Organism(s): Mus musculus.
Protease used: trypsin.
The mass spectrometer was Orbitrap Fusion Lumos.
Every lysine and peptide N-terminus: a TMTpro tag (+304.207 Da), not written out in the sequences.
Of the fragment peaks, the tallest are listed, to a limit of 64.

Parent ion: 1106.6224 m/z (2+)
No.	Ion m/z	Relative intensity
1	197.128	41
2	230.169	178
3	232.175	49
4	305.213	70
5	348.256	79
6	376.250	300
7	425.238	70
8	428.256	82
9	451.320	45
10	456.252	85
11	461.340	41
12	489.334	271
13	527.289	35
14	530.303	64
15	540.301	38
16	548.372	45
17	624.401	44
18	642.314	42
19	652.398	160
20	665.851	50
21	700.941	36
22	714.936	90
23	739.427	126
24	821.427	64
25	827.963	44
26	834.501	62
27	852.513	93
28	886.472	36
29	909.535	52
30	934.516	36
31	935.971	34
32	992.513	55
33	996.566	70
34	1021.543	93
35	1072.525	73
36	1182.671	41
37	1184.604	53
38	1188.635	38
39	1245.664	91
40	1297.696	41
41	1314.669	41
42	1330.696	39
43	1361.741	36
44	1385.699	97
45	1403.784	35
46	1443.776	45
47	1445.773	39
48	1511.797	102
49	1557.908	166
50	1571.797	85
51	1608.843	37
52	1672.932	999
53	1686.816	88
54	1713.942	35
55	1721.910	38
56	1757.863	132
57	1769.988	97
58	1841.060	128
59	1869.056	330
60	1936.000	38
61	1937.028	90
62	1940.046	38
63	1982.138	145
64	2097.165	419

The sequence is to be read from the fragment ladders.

A precursor at m/z 1106.6224 with charge 2+ means a neutral mass of 2211.230 Da.

b series from the N-terminal end, starting value H+ (1.007):
b1 376.250: +375.243 = A with the terminal +304.21
b2 489.334: +113.084 = L/I
b3 652.398: +163.064 = Y
b4 739.427: +87.029 = S
b5 852.513: +113.086 = L/I
b6 909.535: +57.022 = G
b7 996.566: +87.031 = S
b9 1557.908: +561.342 = a gap consistent with E + K(+304.21)
b10 1672.932: +115.024 = D
b11 1769.988: +97.056 = P
b12 1869.056: +99.068 = V
b13 1982.138: +113.082 = L/I
b14 2097.165: +115.027 = D
From the last b ion up to MH+ less water: 97.06 = P

So far the sequence reads ALYSLGS(561.342 Da)DPVLDP, with masses in place of the unread parts. L is written for L/I.

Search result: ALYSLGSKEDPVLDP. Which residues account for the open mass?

Gap 561.342 -> K(+304.21)E (561.345)
Its calculated mass is 2211.228 Da, and the precursor gives 2211.230.

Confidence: firm
Ion assignments: 197.13 is int. PV; 305.21 is whole tag; 348.26 is a1; 376.25 is b1; 425.24 is y4-18; 461.34 is a2; 489.33 is b2; 540.30 is y5; 624.40 is a3; 652.40 is b3; 714.94 is b8^2; 739.43 is b4; 827.96 is b10-18^2; 834.50 is b5-18; 852.51 is b5; 909.54 is b6; 996.57 is b7; 1557.91 is b9; 1672.93 is b10; 1769.99 is b11; 1841.06 is a12; 1869.06 is b12; 1982.14 is b13; 2097.17 is b14